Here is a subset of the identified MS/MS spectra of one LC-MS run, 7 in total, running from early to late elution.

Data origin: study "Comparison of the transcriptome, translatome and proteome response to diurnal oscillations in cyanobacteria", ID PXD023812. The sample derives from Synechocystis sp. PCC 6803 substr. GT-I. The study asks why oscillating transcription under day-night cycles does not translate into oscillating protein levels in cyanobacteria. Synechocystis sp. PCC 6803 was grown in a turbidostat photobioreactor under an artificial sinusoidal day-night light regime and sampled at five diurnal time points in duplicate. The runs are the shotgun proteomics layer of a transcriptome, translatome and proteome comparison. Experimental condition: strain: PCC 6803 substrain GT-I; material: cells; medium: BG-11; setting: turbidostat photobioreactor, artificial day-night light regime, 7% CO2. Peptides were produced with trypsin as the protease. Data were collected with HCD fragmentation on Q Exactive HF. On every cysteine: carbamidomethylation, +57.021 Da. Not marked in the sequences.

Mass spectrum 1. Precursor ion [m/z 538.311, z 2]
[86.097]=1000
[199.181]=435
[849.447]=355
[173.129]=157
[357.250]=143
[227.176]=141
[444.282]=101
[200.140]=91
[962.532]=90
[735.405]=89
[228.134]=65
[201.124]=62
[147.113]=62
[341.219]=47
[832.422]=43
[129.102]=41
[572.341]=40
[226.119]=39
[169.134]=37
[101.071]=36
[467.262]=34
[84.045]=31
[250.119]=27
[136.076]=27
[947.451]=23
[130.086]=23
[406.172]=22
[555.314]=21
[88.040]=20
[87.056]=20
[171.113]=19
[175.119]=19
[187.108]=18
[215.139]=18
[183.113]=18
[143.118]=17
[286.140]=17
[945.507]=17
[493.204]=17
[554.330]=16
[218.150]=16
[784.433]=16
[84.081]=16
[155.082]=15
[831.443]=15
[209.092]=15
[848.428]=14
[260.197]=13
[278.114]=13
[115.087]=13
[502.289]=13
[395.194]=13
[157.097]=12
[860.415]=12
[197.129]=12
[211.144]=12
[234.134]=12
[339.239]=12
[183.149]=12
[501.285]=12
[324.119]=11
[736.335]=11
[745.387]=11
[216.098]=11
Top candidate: ILNYQSPLK
Match probability: 0.99
Could also be: n/a
Theoretical neutral mass: 1074.6073 Da; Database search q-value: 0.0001; Precursor neutral mass: 1074.607 Da
Interpreted peaks:
[86.097]=1000 = L/I immonium
[199.181]=435 = a2
[849.447]=355 = y7
[173.129]=157 = n/a
[357.250]=143 = y3
[227.176]=141 = b2
[444.282]=101 = y4
[200.140]=91 = int(LN-CO)
[962.532]=90 = y8
[735.405]=89 = y6
[228.134]=65 = int(LN)
[201.124]=62 = n/a
[147.113]=62 = y1
[341.219]=47 = b3
[832.422]=43 = y7-NH3
[129.102]=41 = y1-H2O
[572.341]=40 = y5
[226.119]=39 = n/a
[169.134]=37 = n/a
[101.071]=36 = Q immonium
[467.262]=34 = n/a
[84.045]=31 = Q-NH3 immonium
[250.119]=27 = int(NY-CO)
[136.076]=27 = Y immonium
[947.451]=23 = n/a
[130.086]=23 = y1-NH3
[406.172]=22 = int(NYQ)
[555.314]=21 = y5-NH3
[88.040]=20 = n/a
[87.056]=20 = N immonium
[171.113]=19 = n/a
[175.119]=19 = n/a
[187.108]=18 = n/a
[215.139]=18 = n/a
[183.113]=18 = n/a
[143.118]=17 = n/a
[286.140]=17 = n/a
[945.507]=17 = y8-NH3
[493.204]=17 = int(NYQS)
[554.330]=16 = y5-H2O
[218.150]=16 = n/a
[784.433]=16 = n/a
[84.081]=16 = K-NH3 immonium
[155.082]=15 = n/a
[831.443]=15 = y7-H2O
[209.092]=15 = n/a
[848.428]=14 = n/a
[260.197]=13 = y2
[278.114]=13 = int(NY)
[115.087]=13 = n/a
[502.289]=13 = n/a
[395.194]=13 = n/a
[157.097]=12 = n/a
[860.415]=12 = n/a
[197.129]=12 = n/a
[211.144]=12 = int(PL)
[234.134]=12 = n/a
[339.239]=12 = y3-H2O
[183.149]=12 = int(PL-CO)
[501.285]=12 = n/a
[324.119]=11 = n/a
[736.335]=11 = n/a
[745.387]=11 = n/a
[216.098]=11 = int(QS)

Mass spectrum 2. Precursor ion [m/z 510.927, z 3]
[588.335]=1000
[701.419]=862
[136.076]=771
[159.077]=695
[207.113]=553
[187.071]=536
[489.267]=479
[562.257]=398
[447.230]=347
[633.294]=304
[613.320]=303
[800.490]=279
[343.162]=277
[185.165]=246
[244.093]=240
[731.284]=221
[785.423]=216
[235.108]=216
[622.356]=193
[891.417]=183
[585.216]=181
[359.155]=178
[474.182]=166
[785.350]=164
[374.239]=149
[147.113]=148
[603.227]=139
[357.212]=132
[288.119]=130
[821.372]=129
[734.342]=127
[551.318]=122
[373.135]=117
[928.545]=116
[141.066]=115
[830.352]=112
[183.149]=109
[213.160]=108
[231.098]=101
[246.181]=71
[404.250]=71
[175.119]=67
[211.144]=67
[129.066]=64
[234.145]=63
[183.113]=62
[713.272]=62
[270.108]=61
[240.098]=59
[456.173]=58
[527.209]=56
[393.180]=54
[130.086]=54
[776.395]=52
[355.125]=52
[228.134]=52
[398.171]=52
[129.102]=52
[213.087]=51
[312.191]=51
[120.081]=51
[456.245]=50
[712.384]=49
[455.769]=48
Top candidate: DAGETEQVIVDQVK
Match probability: 0.99
Could also be: n/a
Theoretical neutral mass: 1529.7573 Da; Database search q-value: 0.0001; Precursor neutral mass: 1529.759 Da
Interpreted peaks:
[588.335]=1000 = y5
[701.419]=862 = y6
[136.076]=771 = n/a
[159.077]=695 = a2
[207.113]=553 = n/a
[187.071]=536 = b2
[489.267]=479 = y4
[562.257]=398 = n/a
[447.230]=347 = n/a
[633.294]=304 = n/a
[613.320]=303 = n/a
[800.490]=279 = y7
[343.162]=277 = int(VDQ)
[185.165]=246 = int(VI-CO)
[244.093]=240 = b3
[731.284]=221 = b7
[785.423]=216 = n/a
[235.108]=216 = n/a
[622.356]=193 = n/a
[891.417]=183 = n/a
[585.216]=181 = b6-H2O
[359.155]=178 = int(TEQ)
[474.182]=166 = b5
[785.350]=164 = n/a
[374.239]=149 = y3
[147.113]=148 = y1
[603.227]=139 = b6
[357.212]=132 = y3-NH3
[288.119]=130 = int(GET)
[821.372]=129 = n/a
[734.342]=127 = n/a
[551.318]=122 = n/a
[373.135]=117 = b4
[928.545]=116 = y8
[141.066]=115 = n/a
[830.352]=112 = b8
[183.149]=109 = n/a
[213.160]=108 = int(VI)
[231.098]=101 = int(ET)
[246.181]=71 = y2
[404.250]=71 = n/a
[175.119]=67 = n/a
[211.144]=67 = n/a
[129.066]=64 = int(AG)
[234.145]=63 = n/a
[183.113]=62 = n/a
[713.272]=62 = b7-H2O
[270.108]=61 = int(GET-H2O)
[240.098]=59 = n/a
[456.173]=58 = b5-H2O
[527.209]=56 = n/a
[393.180]=54 = n/a
[130.086]=54 = y1-NH3
[776.395]=52 = n/a
[355.125]=52 = b4-H2O
[228.134]=52 = int(QV)
[398.171]=52 = n/a
[129.102]=52 = y1-H2O
[213.087]=51 = int(ET-H2O)
[312.191]=51 = n/a
[120.081]=51 = n/a
[456.245]=50 = int(IVDQ)
[712.384]=49 = n/a
[455.769]=48 = y8-H2O++

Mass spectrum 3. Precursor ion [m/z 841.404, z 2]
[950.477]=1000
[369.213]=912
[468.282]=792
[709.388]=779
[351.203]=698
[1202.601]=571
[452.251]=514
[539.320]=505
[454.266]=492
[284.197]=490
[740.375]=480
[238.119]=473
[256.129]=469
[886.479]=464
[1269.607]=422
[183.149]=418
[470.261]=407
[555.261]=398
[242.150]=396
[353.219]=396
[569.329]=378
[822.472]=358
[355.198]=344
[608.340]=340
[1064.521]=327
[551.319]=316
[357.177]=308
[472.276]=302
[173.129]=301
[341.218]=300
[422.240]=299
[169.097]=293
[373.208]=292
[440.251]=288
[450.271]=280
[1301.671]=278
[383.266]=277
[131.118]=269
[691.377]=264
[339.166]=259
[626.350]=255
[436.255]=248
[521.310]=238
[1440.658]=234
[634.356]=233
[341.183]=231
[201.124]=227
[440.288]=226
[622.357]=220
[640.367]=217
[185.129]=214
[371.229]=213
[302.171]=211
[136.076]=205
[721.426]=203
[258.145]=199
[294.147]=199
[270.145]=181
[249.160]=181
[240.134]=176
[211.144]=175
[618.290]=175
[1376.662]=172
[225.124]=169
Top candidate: LQDNFNPNAINFM[Oxidation]K
Match probability: 0.90
Could also be: n/a
Theoretical neutral mass: 1680.7930 Da; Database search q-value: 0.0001; Precursor neutral mass: 1680.793 Da
Interpreted peaks:
[950.477]=1000 = y8
[369.213]=912 = n/a
[468.282]=792 = n/a
[709.388]=779 = n/a
[351.203]=698 = n/a
[1202.601]=571 = n/a
[452.251]=514 = n/a
[539.320]=505 = n/a
[454.266]=492 = n/a
[284.197]=490 = n/a
[740.375]=480 = n/a
[238.119]=473 = n/a
[256.129]=469 = n/a
[886.479]=464 = y8-CH4SO
[1269.607]=422 = n/a
[183.149]=418 = n/a
[470.261]=407 = n/a
[555.261]=398 = y4
[242.150]=396 = b2
[353.219]=396 = n/a
[569.329]=378 = n/a
[822.472]=358 = n/a
[355.198]=344 = n/a
[608.340]=340 = n/a
[1064.521]=327 = y9
[551.319]=316 = n/a
[357.177]=308 = b3
[472.276]=302 = n/a
[173.129]=301 = n/a
[341.218]=300 = n/a
[422.240]=299 = n/a
[169.097]=293 = n/a
[373.208]=292 = n/a
[440.251]=288 = n/a
[450.271]=280 = n/a
[1301.671]=278 = n/a
[383.266]=277 = n/a
[131.118]=269 = n/a
[691.377]=264 = n/a
[339.166]=259 = b3-H2O
[626.350]=255 = n/a
[436.255]=248 = n/a
[521.310]=238 = n/a
[1440.658]=234 = y12
[634.356]=233 = n/a
[341.183]=231 = n/a
[201.124]=227 = n/a
[440.288]=226 = n/a
[622.357]=220 = n/a
[640.367]=217 = n/a
[185.129]=214 = n/a
[371.229]=213 = n/a
[302.171]=211 = n/a
[136.076]=205 = n/a
[721.426]=203 = n/a
[258.145]=199 = n/a
[294.147]=199 = y2
[270.145]=181 = n/a
[249.160]=181 = n/a
[240.134]=176 = n/a
[211.144]=175 = n/a
[618.290]=175 = b5
[1376.662]=172 = y12-CH4SO
[225.124]=169 = b2-NH3

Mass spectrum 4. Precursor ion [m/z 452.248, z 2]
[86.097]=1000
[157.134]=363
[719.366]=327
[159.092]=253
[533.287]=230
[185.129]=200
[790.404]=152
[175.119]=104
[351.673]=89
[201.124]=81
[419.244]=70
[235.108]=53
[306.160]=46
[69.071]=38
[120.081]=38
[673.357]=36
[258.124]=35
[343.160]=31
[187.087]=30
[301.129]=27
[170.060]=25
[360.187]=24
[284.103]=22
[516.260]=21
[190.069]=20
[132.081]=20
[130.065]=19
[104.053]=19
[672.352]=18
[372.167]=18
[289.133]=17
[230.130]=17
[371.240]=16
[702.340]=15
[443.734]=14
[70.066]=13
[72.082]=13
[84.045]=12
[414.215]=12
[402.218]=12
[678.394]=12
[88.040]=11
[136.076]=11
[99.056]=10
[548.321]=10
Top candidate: IAWNLMR
Match probability: 0.99
Could also be: n/a
Theoretical neutral mass: 902.4796 Da; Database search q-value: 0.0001; Precursor neutral mass: 902.481 Da
Interpreted peaks:
[86.097]=1000 = L/I immonium
[157.134]=363 = a2
[719.366]=327 = y5
[159.092]=253 = W immonium
[533.287]=230 = y4
[185.129]=200 = b2
[790.404]=152 = y6
[175.119]=104 = y1
[351.673]=89 = y5-NH3++
[201.124]=81 = n/a
[419.244]=70 = y3
[235.108]=53 = n/a
[306.160]=46 = y2
[69.071]=38 = n/a
[120.081]=38 = n/a
[673.357]=36 = n/a
[258.124]=35 = int(AW)
[343.160]=31 = n/a
[187.087]=30 = n/a
[301.129]=27 = int(WN)
[170.060]=25 = n/a
[360.187]=24 = y5++
[284.103]=22 = n/a
[516.260]=21 = y4-NH3
[190.069]=20 = n/a
[132.081]=20 = n/a
[130.065]=19 = n/a
[104.053]=19 = M immonium
[672.352]=18 = n/a
[372.167]=18 = int(AWN)
[289.133]=17 = y2-NH3
[230.130]=17 = int(AW-CO)
[371.240]=16 = n/a
[702.340]=15 = y5-NH3
[443.734]=14 = parent-NH3++
[70.066]=13 = n/a
[72.082]=13 = n/a
[84.045]=12 = n/a
[414.215]=12 = int(WNL)
[402.218]=12 = y3-NH3
[678.394]=12 = n/a
[88.040]=11 = n/a
[136.076]=11 = n/a
[99.056]=10 = n/a
[548.321]=10 = n/a

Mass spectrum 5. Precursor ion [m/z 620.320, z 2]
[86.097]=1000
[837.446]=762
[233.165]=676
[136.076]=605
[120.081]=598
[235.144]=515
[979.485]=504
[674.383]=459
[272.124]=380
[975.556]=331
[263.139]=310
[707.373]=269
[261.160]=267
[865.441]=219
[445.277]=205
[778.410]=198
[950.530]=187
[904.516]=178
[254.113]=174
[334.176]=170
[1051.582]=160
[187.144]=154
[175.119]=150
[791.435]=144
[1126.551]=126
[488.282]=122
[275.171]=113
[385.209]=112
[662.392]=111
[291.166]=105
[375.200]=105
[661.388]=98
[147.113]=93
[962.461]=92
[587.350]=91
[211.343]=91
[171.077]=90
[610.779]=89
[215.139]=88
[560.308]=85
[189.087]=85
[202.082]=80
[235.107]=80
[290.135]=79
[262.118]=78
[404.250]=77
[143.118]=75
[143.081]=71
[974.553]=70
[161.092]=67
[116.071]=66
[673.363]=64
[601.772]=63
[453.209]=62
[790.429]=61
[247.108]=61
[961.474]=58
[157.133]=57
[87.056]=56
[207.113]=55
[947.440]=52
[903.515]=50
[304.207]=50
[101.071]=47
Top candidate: IFNSAFDGLGAK
Match probability: 0.99
Could also be: n/a
Theoretical neutral mass: 1238.6295 Da; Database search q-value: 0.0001; Precursor neutral mass: 1238.625 Da
Interpreted peaks:
[86.097]=1000 = L/I immonium
[837.446]=762 = n/a
[233.165]=676 = a2
[136.076]=605 = n/a
[120.081]=598 = F immonium
[235.144]=515 = n/a
[979.485]=504 = y10
[674.383]=459 = n/a
[272.124]=380 = n/a
[975.556]=331 = n/a
[263.139]=310 = n/a
[707.373]=269 = y7
[261.160]=267 = b2
[865.441]=219 = y9
[445.277]=205 = y5
[778.410]=198 = y8
[950.530]=187 = n/a
[904.516]=178 = n/a
[254.113]=174 = n/a
[334.176]=170 = n/a
[1051.582]=160 = n/a
[187.144]=154 = n/a
[175.119]=150 = n/a
[791.435]=144 = n/a
[1126.551]=126 = y11
[488.282]=122 = n/a
[275.171]=113 = y3
[385.209]=112 = n/a
[662.392]=111 = n/a
[291.166]=105 = n/a
[375.200]=105 = b3
[661.388]=98 = n/a
[147.113]=93 = y1
[962.461]=92 = y10-NH3
[587.350]=91 = n/a
[211.343]=91 = n/a
[171.077]=90 = n/a
[610.779]=89 = n/a
[215.139]=88 = n/a
[560.308]=85 = y6
[189.087]=85 = n/a
[202.082]=80 = n/a
[235.107]=80 = n/a
[290.135]=79 = n/a
[262.118]=78 = n/a
[404.250]=77 = n/a
[143.118]=75 = n/a
[143.081]=71 = n/a
[974.553]=70 = n/a
[161.092]=67 = n/a
[116.071]=66 = n/a
[673.363]=64 = n/a
[601.772]=63 = n/a
[453.209]=62 = n/a
[790.429]=61 = n/a
[247.108]=61 = n/a
[961.474]=58 = y10-H2O
[157.133]=57 = n/a
[87.056]=56 = N immonium
[207.113]=55 = n/a
[947.440]=52 = n/a
[903.515]=50 = n/a
[304.207]=50 = n/a
[101.071]=47 = n/a
Further peaks fit a co-eluting peptide: STTLYSVLAER (2+, m/z 620.33): y1 175.12, b2 189.09, b3 290.14, y4 488.28, y5 587.35, y6 674.38, y7 837.45, y8 950.53, y9 1051.58

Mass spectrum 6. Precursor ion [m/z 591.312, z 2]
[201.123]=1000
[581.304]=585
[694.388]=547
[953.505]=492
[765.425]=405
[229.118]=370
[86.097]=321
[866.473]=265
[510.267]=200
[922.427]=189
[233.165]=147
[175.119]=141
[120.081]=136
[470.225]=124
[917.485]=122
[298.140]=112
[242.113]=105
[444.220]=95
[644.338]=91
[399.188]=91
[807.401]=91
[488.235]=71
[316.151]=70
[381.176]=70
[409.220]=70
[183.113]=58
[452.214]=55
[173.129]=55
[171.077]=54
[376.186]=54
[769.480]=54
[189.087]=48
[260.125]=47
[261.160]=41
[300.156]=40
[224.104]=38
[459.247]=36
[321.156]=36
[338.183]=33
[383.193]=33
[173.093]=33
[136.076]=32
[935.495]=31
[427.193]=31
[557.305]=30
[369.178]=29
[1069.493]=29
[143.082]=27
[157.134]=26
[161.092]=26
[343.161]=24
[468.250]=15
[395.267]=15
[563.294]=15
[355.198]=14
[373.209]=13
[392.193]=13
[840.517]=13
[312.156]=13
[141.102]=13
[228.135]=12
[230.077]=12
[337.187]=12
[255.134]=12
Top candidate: DLSTAIATAYR
Match probability: 0.99
Could also be: n/a
Theoretical neutral mass: 1180.6088 Da; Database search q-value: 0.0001; Precursor neutral mass: 1180.609 Da
Interpreted peaks:
[201.123]=1000 = a2
[581.304]=585 = y5
[694.388]=547 = y6
[953.505]=492 = y9
[765.425]=405 = y7
[229.118]=370 = b2
[86.097]=321 = L/I immonium
[866.473]=265 = y8
[510.267]=200 = y4
[922.427]=189 = n/a
[233.165]=147 = n/a
[175.119]=141 = y1
[120.081]=136 = n/a
[470.225]=124 = b5-H2O
[917.485]=122 = n/a
[298.140]=112 = b3-H2O
[242.113]=105 = int(STA-H2O)
[444.220]=95 = n/a
[644.338]=91 = n/a
[399.188]=91 = b4-H2O
[807.401]=91 = n/a
[488.235]=71 = b5
[316.151]=70 = b3
[381.176]=70 = n/a
[409.220]=70 = y3
[183.113]=58 = n/a
[452.214]=55 = n/a
[173.129]=55 = n/a
[171.077]=54 = int(ST-H2O)
[376.186]=54 = n/a
[769.480]=54 = n/a
[189.087]=48 = int(ST)
[260.125]=47 = int(STA)
[261.160]=41 = n/a
[300.156]=40 = n/a
[224.104]=38 = n/a
[459.247]=36 = n/a
[321.156]=36 = y2-NH3
[338.183]=33 = y2
[383.193]=33 = n/a
[173.093]=33 = int(TA)
[136.076]=32 = Y immonium
[935.495]=31 = y9-H2O
[427.193]=31 = n/a
[557.305]=30 = n/a
[369.178]=29 = n/a
[1069.493]=29 = n/a
[143.082]=27 = n/a
[157.134]=26 = n/a
[161.092]=26 = int(ST-CO)
[343.161]=24 = n/a
[468.250]=15 = y9-H2O++
[395.267]=15 = n/a
[563.294]=15 = y5-H2O
[355.198]=14 = n/a
[373.209]=13 = int(LSTA)
[392.193]=13 = y3-NH3
[840.517]=13 = n/a
[312.156]=13 = n/a
[141.102]=13 = n/a
[228.135]=12 = n/a
[230.077]=12 = n/a
[337.187]=12 = n/a
[255.134]=12 = n/a

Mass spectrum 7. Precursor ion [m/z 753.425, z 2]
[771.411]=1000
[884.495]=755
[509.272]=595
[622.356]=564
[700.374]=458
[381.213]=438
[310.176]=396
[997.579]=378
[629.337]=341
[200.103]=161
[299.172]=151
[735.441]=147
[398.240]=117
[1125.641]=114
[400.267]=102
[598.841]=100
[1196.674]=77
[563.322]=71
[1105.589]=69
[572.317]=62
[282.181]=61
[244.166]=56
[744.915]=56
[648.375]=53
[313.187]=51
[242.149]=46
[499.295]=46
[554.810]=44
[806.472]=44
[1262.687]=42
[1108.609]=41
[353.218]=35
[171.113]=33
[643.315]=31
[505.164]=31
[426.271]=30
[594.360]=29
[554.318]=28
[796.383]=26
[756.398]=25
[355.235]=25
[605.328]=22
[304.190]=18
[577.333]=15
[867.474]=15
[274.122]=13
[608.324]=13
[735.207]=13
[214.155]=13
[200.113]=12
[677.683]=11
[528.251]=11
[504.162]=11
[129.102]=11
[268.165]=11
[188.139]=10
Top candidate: [Gln->pyro-Glu]-QVVAQLIAAGGDRPK
Match probability: 0.99
Could also be: n/a
Theoretical neutral mass: 1504.8362 Da; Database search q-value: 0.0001; Precursor neutral mass: 1504.835 Da
Interpreted peaks:
[771.411]=1000 = y8
[884.495]=755 = y9
[509.272]=595 = b5
[622.356]=564 = b6
[700.374]=458 = y7
[381.213]=438 = b4
[310.176]=396 = b3
[997.579]=378 = y10
[629.337]=341 = y6
[200.103]=161 = int(AQ)
[299.172]=151 = int(VAQ)
[735.441]=147 = b7
[398.240]=117 = int(VVAQ)
[1125.641]=114 = y11
[400.267]=102 = y3
[598.841]=100 = y12++
[1196.674]=77 = y12
[563.322]=71 = y11++
[1105.589]=69 = n/a
[572.317]=62 = y5
[282.181]=61 = a3
[244.166]=56 = y2
[744.915]=56 = parent-NH3++
[648.375]=53 = y13++
[313.187]=51 = int(AQL)
[242.149]=46 = int(QL)
[499.295]=46 = y10++
[554.810]=44 = y11-NH3++
[806.472]=44 = b8
[1262.687]=42 = b13
[1108.609]=41 = y11-NH3
[353.218]=35 = a4
[171.113]=33 = int(VA)
[643.315]=31 = n/a
[505.164]=31 = n/a
[426.271]=30 = int(AQLI)
[594.360]=29 = a6
[554.318]=28 = y11-H2O++
[796.383]=26 = n/a
[756.398]=25 = n/a
[355.235]=25 = int(QLI)
[605.328]=22 = b6-NH3
[304.190]=18 = n/a
[577.333]=15 = n/a
[867.474]=15 = y9-NH3
[274.122]=13 = n/a
[608.324]=13 = n/a
[735.207]=13 = n/a
[214.155]=13 = int(QL-CO)
[200.113]=12 = n/a
[677.683]=11 = n/a
[528.251]=11 = n/a
[504.162]=11 = n/a
[129.102]=11 = y1-H2O
[268.165]=11 = n/a
[188.139]=10 = n/a